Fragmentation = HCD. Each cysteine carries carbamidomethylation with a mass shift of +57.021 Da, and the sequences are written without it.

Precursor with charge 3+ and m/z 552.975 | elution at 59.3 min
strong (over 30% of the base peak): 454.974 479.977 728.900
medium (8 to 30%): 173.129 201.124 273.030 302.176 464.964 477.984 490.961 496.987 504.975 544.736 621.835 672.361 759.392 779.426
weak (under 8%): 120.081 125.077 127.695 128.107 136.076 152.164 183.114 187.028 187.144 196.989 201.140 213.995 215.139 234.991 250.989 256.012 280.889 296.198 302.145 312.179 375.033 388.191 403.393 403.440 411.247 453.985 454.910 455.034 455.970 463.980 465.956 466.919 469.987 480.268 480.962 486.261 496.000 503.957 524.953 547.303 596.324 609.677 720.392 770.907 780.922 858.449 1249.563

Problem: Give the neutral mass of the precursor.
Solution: The expression (m/z − 1.00728) × 3 evaluates to 1655.903 Da.

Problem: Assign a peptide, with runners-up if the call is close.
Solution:
* VTLTGLDVVYNAVHR, 0.99

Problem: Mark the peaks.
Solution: 312.179 y2; 411.247 y3; 596.324 y5; 759.392 y6; 621.835 y11++; 672.361 y12++; 728.900 y13++; 779.426 y14++; 201.124 b2; 720.392 y13-NH3++; 770.907 y14-NH3++; 183.114 b2-H2O; 296.198 b3-H2O; 173.129 a2; 547.303 parent-NH3+++; 136.076 immonium Y

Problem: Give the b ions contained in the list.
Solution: b2.

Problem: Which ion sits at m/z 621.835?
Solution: m/z 621.835 is assigned as y11++, that is, the last 11 residues (GLDVVYNAVHR), charge 2+.